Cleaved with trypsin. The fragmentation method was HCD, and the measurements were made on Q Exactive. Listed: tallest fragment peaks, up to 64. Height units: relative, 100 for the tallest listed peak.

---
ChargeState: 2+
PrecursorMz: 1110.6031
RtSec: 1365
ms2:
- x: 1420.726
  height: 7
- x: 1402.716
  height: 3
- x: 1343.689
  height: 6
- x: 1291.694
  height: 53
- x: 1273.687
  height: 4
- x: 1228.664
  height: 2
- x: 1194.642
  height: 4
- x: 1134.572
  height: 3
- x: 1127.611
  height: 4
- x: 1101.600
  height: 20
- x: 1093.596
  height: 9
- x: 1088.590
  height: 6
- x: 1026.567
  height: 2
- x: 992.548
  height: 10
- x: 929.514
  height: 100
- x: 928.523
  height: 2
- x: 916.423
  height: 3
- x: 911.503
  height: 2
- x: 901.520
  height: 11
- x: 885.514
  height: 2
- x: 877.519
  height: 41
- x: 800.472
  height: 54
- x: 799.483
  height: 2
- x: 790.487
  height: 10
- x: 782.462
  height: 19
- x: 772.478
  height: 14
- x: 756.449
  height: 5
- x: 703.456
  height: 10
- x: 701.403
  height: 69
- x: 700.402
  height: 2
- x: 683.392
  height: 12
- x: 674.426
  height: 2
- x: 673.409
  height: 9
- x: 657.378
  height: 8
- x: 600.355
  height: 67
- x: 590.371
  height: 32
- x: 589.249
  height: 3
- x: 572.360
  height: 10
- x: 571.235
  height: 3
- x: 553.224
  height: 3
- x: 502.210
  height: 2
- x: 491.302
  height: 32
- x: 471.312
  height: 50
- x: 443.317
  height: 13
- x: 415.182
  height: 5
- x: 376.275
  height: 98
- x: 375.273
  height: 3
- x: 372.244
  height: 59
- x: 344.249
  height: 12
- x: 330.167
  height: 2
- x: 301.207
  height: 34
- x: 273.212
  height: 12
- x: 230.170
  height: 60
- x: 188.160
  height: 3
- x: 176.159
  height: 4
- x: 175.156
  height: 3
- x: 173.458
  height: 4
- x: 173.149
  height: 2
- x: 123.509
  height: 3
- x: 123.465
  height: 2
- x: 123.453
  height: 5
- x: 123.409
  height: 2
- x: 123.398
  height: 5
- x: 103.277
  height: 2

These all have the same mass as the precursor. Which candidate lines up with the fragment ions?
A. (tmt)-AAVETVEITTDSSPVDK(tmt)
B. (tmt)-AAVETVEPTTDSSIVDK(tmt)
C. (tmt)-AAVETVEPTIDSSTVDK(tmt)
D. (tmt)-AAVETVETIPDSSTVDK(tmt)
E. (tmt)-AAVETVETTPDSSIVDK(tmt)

The answer is B, (tmt)-AAVETVEPTTDSSIVDK(tmt).

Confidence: almost certain, 99%
Fragment ions: b_7 (929.514), y_1 (376.275), b_5 (701.403), b_4 (600.355), intact tag (230.170), b_2 (372.244), b_6 (800.472), y_10 (1291.694), b_3 (471.312), y_6 (877.519), b_1 (301.207), y_3 (590.371), y_2 (491.302), precursor-H2O²⁺ (1101.600), b_6-H2O (782.462), y_5-H2O (772.478), a_3 (443.317), a_1 (273.212), a_2 (344.249), b_5-H2O (683.392), a_7 (901.520), y_3-H2O (572.360), y_7 (992.548), y_4 (703.456), y_5 (790.487), y_8 (1093.596), a_5 (673.409), y_11 (1420.726), b_11 (1343.689), PTTD internal (415.182), y_9 (1194.642), y_10-H2O (1273.687), b_9 (1127.611), y_11-H2O (1402.716), PTTDSS internal (589.249), b_10 (1228.664), b_8 (1026.567), b_7-H2O (911.503), VET internal (330.167)